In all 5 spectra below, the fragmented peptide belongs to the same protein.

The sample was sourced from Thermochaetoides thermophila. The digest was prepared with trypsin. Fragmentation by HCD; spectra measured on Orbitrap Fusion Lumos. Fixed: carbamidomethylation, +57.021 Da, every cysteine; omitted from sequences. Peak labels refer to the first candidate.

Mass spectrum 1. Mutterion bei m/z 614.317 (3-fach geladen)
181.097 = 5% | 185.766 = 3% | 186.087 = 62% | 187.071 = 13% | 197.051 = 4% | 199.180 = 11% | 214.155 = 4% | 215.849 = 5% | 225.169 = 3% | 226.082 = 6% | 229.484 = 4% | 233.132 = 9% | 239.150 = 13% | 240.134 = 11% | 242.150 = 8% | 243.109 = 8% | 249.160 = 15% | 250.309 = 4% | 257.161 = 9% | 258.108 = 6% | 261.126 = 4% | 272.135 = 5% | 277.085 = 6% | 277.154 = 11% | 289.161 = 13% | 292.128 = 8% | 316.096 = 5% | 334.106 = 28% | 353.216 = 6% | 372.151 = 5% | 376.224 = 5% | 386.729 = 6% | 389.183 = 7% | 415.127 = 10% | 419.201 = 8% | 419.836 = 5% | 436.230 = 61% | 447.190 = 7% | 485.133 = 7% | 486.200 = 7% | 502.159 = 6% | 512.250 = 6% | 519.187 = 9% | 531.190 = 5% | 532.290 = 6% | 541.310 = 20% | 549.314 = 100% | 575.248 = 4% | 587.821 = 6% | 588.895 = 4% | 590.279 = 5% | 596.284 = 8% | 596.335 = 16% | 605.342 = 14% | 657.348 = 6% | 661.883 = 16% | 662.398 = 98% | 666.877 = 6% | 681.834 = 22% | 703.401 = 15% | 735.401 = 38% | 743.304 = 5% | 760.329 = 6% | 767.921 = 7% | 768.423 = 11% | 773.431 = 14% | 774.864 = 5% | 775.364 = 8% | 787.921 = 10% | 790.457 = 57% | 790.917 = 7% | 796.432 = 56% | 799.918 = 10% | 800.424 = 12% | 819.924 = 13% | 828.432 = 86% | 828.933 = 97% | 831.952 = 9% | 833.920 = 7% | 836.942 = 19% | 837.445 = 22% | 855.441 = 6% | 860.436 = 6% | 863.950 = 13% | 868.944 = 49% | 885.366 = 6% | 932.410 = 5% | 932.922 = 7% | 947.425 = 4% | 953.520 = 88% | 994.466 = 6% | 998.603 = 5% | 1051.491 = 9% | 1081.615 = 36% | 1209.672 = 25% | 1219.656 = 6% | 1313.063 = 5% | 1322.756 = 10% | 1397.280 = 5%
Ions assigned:
- 289.161: y2
- 436.230: y3
- 549.314: y4
- 662.398: y5
- 790.457: y6
- 953.520: y7
- 1081.615: y8
- 541.310: y8^2
- 1209.672: y9
- 605.342: y9^2
- 1322.756: y10
- 661.883: y10^2
- 735.401: y11^2
- 799.918: y12^2
- 828.432: y13^2
- 863.950: y14^2
- 186.087: b2
- 243.109: b3
- 372.151: b4
- 519.187: b5
- 760.329: b7
- 1051.491: b9
- 590.279: b10^2
- 833.920: b14^2
- 272.135: y2-NH3
- 419.201: y3-NH3
- 532.290: y4-NH3
- 773.431: y6-NH3
- 703.401: y11-CH4SO^2
- 767.921: y12-CH4SO^2
- 790.917: y12-H2O^2
- 796.432: y13-CH4SO^2
- 819.924: y13-NH3^2
- 831.952: y14-CH4SO^2
- 855.441: y14-NH3^2
- 226.082: b3-NH3
- 502.159: b5-NH3
- 743.304: b7-NH3
- 187.071: internal GE
- 214.155: internal IQ-CO
- 233.132: internal M[+15.9949]I-CO
- 242.150: internal IQ
- 257.161: internal QK
- 258.108: internal AGE
- 261.126: internal M[+15.9949]I
- 277.085: internal EM[+15.9949]
- 292.128: internal YQ
- 316.096: internal GEM[+15.9949]-H2O
- 334.106: internal GEM[+15.9949]
- 389.183: internal M[+15.9949]IQ
- 447.190: internal GEM[+15.9949]I
- 768.423: y12-CH4SO^2+i
- 800.424: y12^2+i
- 828.933: y13^2+i
First choice: NAGEM[+15.9949]IQKYQILFNR (secure, 99%)

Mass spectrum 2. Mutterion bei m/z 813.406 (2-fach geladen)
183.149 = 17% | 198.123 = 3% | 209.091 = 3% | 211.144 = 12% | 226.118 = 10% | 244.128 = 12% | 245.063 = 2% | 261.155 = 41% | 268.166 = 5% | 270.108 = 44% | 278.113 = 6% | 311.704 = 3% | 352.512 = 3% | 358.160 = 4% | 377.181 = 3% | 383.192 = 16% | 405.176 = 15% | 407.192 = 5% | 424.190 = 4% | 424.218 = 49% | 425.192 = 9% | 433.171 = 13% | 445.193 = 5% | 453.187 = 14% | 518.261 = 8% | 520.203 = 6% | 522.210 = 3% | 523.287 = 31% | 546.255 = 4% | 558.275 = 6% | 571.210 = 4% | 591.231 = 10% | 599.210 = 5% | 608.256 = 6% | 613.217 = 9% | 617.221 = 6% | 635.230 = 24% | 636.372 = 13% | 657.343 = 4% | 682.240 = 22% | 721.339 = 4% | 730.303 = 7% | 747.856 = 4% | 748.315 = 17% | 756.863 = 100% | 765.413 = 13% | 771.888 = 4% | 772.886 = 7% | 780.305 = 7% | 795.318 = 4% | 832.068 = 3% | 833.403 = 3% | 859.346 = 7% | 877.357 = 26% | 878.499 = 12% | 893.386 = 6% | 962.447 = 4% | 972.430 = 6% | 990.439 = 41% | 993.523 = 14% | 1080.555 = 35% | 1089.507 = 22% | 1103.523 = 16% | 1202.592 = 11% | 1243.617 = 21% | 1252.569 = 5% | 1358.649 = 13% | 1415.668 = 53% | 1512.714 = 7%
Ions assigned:
- 261.155: y2
- 424.218: y3
- 523.287: y4
- 636.372: y5
- 765.413: y6
- 878.499: y7
- 993.523: y8
- 1080.555: y9
- 1243.617: y10
- 1358.649: y11
- 1415.668: y12
- 1512.714: y13
- 756.863: y13^2
- 211.144: b2
- 268.166: b3
- 383.192: b4
- 546.255: b5
- 748.315: b7
- 990.439: b9
- 1103.523: b10
- 1202.592: b11
- 244.128: y2-NH3
- 407.192: y3-NH3
- 747.856: y13-H2O^2
- 730.303: b7-H2O
- 972.430: b9-H2O
- 183.149: a2
- 518.261: a5
- 962.447: a9
- 270.108: internal PGD
- 278.113: internal YN
- 358.160: internal DIE
- 377.181: internal VYN
- 433.171: internal PGDY
- 445.193: internal SDIE
- 520.203: internal PGDYS
- 635.230: internal PGDYSD
First choice: LPGDYSDIEIVYNK (secure, 99%)

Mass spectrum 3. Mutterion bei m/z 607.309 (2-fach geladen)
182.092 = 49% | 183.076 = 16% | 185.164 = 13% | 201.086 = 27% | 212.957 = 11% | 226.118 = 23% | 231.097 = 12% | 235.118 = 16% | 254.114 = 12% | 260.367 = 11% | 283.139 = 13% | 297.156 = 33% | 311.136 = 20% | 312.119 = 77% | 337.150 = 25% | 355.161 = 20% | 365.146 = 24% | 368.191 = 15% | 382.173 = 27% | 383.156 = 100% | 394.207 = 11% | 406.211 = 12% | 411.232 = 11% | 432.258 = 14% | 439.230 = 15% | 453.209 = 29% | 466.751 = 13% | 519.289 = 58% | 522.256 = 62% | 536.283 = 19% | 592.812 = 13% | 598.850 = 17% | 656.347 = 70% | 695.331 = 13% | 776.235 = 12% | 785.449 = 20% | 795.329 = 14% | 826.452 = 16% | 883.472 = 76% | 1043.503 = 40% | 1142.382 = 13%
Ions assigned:
- 432.258: y4
- 519.289: y5
- 656.347: y6
- 826.452: y8
- 883.472: y9
- 1043.503: y10
- 522.256: y10^2
- 695.331: b7
First choice: GLCGGIHSGLSR (secure, 99%)

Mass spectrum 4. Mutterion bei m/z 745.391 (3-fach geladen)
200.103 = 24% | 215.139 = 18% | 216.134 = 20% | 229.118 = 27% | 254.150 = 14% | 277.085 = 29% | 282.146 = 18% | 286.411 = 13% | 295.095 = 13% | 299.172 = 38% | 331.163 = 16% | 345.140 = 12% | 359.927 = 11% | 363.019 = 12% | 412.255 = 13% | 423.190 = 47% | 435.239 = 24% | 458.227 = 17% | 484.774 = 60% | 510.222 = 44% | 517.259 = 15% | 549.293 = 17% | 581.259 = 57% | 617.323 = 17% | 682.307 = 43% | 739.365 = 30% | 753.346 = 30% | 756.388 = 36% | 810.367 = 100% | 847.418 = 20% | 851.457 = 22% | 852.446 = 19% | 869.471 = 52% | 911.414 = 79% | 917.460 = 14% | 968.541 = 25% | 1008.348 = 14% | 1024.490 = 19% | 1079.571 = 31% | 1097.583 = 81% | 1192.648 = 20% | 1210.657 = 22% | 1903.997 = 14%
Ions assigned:
- 295.095: y2
- 423.190: y3
- 510.222: y4
- 581.259: y5
- 682.307: y6
- 753.346: y7
- 810.367: y8
- 911.414: y9
- 1024.490: y10
- 200.103: b2
- 299.172: b3
- 412.255: b4
- 756.388: b7
- 869.471: b8
- 968.541: b9
- 1097.583: b10
- 1210.657: b11
- 277.085: y2-H2O
- 517.259: y5-CH4SO
- 847.418: y9-CH4SO
- 282.146: b3-NH3
- 739.365: b7-NH3
- 851.457: b8-H2O
- 852.446: b8-NH3
- 1079.571: b10-H2O
- 1192.648: b11-H2O
- 215.139: internal IT
- 216.134: internal SK
- 229.118: internal VE
- 331.163: internal TGAT
- 345.140: internal TNE
- 458.227: internal ITNE
First choice: QAVITNELVEIITGATASKEM[+15.9949] (secure, 99%)

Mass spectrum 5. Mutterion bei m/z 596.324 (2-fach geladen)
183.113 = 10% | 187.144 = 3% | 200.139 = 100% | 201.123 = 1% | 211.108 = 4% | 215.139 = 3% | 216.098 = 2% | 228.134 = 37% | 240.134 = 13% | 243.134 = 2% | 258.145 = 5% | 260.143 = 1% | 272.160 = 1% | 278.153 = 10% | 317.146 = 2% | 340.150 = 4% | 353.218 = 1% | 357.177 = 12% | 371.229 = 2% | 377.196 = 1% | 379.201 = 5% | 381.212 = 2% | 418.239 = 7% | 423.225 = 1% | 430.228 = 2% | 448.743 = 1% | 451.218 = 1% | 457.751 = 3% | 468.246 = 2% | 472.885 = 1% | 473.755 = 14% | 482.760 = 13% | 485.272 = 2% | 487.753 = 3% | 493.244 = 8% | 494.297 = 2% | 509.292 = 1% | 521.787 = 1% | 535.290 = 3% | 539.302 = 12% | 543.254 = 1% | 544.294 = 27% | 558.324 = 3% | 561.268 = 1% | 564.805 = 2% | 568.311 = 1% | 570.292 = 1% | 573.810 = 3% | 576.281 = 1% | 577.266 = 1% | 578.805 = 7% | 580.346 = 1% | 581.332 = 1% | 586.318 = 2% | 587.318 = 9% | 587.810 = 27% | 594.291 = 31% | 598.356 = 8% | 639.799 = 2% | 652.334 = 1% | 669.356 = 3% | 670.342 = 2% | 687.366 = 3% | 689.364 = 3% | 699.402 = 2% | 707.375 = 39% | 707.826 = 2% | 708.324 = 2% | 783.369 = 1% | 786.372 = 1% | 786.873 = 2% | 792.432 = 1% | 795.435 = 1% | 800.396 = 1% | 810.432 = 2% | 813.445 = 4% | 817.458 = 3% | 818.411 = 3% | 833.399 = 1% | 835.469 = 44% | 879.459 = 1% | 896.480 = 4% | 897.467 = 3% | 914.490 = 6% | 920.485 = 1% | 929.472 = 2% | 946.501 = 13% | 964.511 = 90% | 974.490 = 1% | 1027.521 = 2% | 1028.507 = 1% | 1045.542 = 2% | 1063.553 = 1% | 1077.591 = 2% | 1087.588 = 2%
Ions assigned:
- 278.153: y2
- 379.201: y3
- 493.244: y4
- 594.291: y5
- 707.375: y6
- 835.469: y7
- 418.239: y7^2
- 964.511: y8
- 482.760: y8^2
- 1077.591: y9
- 539.302: y9^2
- 228.134: b2
- 357.177: b3
- 485.272: b4
- 598.356: b5
- 699.402: b6
- 813.445: b7
- 914.490: b8
- 457.751: b8^2
- 1045.542: b9
- 260.143: y2-H2O
- 576.281: y5-H2O
- 577.266: y5-NH3
- 689.364: y6-H2O
- 817.458: y7-H2O
- 946.501: y8-H2O
- 473.755: y8-H2O^2
- 211.108: b2-NH3
- 340.150: b3-NH3
- 468.246: b4-NH3
- 580.346: b5-H2O
- 581.332: b5-NH3
- 795.435: b7-H2O
- 896.480: b8-H2O
- 897.467: b8-NH3
- 448.743: b8-H2O^2
- 1027.521: b9-H2O
- 1028.507: b9-NH3
- 200.139: a2
- 587.318: p-H2O^2
- 587.810: p-NH3^2
- 187.144: internal IT-CO
- 215.139: internal IT
- 216.098: internal TN
- 240.134: internal EK-H2O
- 243.134: internal IE
- 258.145: internal EK
- 317.146: internal TNT
- 353.218: internal IEK-H2O
- 371.229: internal IEK
- 430.228: internal ITNT
First choice: NIEKITNTMK (secure, 99%)

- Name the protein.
  ATP synthase subunit gamma (CTHT_0057740, G0SCM3, Chaetomium thermophilum).

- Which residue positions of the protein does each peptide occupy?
  NIEKITNTMK (42-51), GLCGGIHSGLSR (104-115), LPGDYSDIEIVYNK (175-188), NAGEMIQKYQILFNR (261-275), QAVITNELVEIITGATASKEM (278-298).

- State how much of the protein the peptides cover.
  Covered: 72 of 298 residues = 24%.